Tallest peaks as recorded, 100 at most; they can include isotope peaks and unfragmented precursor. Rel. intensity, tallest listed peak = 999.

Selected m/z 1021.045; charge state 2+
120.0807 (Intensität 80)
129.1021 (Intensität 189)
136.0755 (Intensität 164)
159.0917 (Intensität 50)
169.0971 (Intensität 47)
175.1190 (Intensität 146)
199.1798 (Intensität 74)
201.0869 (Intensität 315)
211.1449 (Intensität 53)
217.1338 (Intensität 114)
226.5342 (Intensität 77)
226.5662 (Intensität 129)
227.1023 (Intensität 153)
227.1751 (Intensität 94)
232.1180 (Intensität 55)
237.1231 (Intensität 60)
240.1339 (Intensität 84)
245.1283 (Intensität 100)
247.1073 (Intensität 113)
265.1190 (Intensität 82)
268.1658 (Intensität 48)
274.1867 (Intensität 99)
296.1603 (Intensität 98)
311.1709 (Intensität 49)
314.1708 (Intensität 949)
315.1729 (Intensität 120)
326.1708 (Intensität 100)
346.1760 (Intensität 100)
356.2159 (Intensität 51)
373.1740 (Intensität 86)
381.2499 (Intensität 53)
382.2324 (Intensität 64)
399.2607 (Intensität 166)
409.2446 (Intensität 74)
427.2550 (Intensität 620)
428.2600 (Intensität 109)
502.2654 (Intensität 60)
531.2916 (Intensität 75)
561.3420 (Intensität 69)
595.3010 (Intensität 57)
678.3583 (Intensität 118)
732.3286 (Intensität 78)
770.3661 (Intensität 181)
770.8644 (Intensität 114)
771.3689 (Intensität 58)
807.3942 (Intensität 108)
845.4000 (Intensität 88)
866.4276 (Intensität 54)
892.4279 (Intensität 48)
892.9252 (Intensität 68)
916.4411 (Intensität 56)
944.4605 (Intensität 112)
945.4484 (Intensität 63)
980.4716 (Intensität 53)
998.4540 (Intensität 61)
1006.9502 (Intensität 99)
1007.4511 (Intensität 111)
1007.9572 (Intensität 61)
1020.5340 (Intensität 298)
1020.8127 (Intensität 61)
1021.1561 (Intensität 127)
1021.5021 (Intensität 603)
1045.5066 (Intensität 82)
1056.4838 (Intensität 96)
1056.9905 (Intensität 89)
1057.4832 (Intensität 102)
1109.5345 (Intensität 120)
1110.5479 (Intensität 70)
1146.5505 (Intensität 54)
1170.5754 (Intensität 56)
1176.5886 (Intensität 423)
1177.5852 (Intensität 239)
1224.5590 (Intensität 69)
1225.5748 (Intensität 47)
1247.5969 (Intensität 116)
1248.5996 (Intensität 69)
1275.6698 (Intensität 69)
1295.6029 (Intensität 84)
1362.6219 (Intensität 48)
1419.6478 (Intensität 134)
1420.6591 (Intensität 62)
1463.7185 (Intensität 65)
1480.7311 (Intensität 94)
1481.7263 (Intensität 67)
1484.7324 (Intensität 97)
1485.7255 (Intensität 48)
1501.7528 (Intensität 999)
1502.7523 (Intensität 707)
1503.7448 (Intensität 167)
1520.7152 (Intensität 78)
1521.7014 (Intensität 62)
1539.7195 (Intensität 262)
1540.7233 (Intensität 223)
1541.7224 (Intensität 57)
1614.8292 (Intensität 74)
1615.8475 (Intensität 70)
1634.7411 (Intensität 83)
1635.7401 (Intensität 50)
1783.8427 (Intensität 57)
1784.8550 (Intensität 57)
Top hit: EAIIIPEVPVNYEELANK (confidence 99%)
Modified residues: none
Formula: C93H149N21O30
Matched intensity: 47%
Neutral mass: 2040.075 Da
Specificity: one end was not made by the enzyme
Explained peaks:
866.4276	y7
980.4716	y8
1176.5886	y10
1501.7528	y13
1614.8292	y14
201.0869	b2
314.1708	b3
427.2550	b4
129.1021	y1-H2O
1484.7324	y13-NH3
296.1603	b3-H2O
409.2446	b4-H2O
399.2607	a4
199.1798	internal II-CO
211.1449	internal IP
227.1023	internal PE
227.1751	internal II
311.1709	internal PVN
326.1708	internal PEV
136.0755	Imm-Y
315.1729	b3 iso1
428.2600	b4 iso1
1177.5852	y10 iso1
1485.7255	y13-NH3 iso1
1502.7523	y13 iso1
1503.7448	y13 iso2

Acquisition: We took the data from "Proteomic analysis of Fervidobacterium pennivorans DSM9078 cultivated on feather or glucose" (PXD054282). Species: Fervidobacterium pennivorans DSM 9078. Experimental condition: strain: DSM 9078; genome: CP003260. The proteins were cleaved with trypsin. Spectrometer: Orbitrap Exploris 480.